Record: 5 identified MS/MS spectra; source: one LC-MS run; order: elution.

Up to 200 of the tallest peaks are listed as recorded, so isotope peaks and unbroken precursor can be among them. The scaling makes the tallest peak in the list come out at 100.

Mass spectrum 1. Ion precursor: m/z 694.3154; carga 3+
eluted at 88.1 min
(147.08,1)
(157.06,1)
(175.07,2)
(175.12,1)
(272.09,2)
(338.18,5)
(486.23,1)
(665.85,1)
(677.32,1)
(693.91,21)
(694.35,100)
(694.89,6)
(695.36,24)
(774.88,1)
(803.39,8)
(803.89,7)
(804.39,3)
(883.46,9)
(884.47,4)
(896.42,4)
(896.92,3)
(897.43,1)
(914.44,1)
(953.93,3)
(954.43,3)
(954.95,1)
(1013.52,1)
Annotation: y8 (914.44) | y9 (1013.52) | y12^2+ (665.85) | y14^2+ (774.88) | y15^2+ (803.39) | y17^2+ (896.42) | y18^2+ (953.93) | b2 (175.07) | b2-H2O (157.06) | b3-H2O (272.09) | a2 (147.08) | internal-VTH (338.18) | y15^2+ isotope (803.89) | y15^2+ 2nd isotope (804.39) | y17^2+ isotope (896.92) | y17^2+ 2nd isotope (897.43) | y18^2+ isotope (954.43)
First choice: SSDGEGSMAFVVTHRNDGSK, high
Elemental formula: C84H133N27O33S

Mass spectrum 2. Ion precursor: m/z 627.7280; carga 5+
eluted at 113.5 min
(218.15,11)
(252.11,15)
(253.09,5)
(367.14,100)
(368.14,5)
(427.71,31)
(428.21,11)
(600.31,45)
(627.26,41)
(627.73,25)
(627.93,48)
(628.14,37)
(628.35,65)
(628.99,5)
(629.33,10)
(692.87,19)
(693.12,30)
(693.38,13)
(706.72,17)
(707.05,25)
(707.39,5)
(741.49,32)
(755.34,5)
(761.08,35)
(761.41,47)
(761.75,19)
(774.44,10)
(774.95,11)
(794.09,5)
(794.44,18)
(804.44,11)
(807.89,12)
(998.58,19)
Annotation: y2 (218.15) | y7 (741.49) | y9 (998.58) | y14^2+ (774.44) | y19^3+ (706.72) | y20^3+ (761.08) | y21^3+ (794.09) | b3 (252.11) | b4 (367.14) | b7 (755.34) | b8^2+ (427.71) | precursor^5+ (627.73) | internal-HD (253.09) | b4 isotope (368.14) | b8^2+ isotope (428.21) | precursor^5+ isotope (627.93) | y19^3+ isotope (707.05) | y19^3+ 2nd isotope (707.39) | y20^3+ isotope (761.41) | y20^3+ 2nd isotope (761.75) | y14^2+ isotope (774.95)
First choice: GGHDPYKVYAAYHQAVNHKEQPTVILAK, high
Elemental formula: C143H216N40O40

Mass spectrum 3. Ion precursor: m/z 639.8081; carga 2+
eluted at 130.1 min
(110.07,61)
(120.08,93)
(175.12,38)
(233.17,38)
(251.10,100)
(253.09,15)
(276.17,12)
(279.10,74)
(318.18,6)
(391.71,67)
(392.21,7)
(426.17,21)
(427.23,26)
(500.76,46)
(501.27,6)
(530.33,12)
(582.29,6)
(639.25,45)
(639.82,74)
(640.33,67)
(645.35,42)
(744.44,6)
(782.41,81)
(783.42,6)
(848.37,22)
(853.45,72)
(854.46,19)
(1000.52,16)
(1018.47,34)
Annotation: y1 (175.12) | y4 (530.33) | y5 (645.35) | y6 (782.41) | y6^2+ (391.71) | y7 (853.45) | y7^2+ (427.23) | y8 (1000.52) | y8^2+ (500.76) | y9^2+ (582.29) | b2 (279.10) | b3 (426.17) | a2 (251.10) | internal-HD (253.09) | Imm-H (110.07) | Imm-F (120.08) | y6^2+ isotope (392.21) | y8^2+ isotope (501.27) | y6 isotope (783.42) | y7 isotope (854.46)
First choice: DYFAHDELLR, very high
Elemental formula: C58H83N15O18

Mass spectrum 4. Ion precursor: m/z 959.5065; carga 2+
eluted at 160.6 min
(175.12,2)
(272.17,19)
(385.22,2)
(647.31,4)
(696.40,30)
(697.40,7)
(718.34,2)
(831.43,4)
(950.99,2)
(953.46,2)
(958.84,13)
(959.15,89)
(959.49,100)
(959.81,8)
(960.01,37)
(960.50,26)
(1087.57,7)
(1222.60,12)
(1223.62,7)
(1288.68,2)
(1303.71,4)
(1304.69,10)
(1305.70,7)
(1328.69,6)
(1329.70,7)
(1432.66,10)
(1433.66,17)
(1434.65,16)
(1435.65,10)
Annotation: y3 (385.22) | y6 (696.40) | y9 (1087.57) | b6 (647.31) | b7 (718.34) | b8 (831.43) | b11 (1222.60) | precursor-NH3^2+ (950.99) | y6 isotope (697.40)
First choice: KANFADAIYLDPLTHTK, high
Elemental formula: C88H136N22O26

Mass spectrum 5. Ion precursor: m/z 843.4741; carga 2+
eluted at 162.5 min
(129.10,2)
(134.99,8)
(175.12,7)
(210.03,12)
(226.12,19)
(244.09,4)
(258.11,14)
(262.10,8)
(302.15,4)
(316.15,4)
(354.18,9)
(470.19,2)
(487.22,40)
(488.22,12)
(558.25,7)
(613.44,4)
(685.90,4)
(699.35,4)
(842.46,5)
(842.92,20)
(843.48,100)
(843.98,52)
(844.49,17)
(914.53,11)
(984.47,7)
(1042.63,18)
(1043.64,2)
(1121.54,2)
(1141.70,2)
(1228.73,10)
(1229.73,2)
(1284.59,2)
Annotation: y1 (175.12) | y5 (613.44) | y8 (914.53) | y9 (1042.63) | y10 (1141.70) | y11 (1228.73) | y13^2+ (685.90) | b3 (316.15) | precursor^2+ (843.48) | internal-DAA (258.11) | precursor^2+ isotope (843.98) | y11 isotope (1229.73)
First choice: SLDAASVKDADILLVR, high
Elemental formula: C73H128N20O25

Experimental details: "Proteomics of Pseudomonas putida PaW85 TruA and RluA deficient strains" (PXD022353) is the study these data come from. The sample originates from Pseudomonas putida KT2440. Sample details: strain: PaW85 (KT2440 isogenic); material: whole cells; genotype: rluA deletion; medium: M9 glucose + casamino acids; time: mid-log phase. Digestion enzyme: trypsin. Data acquired on LTQ Orbitrap XL.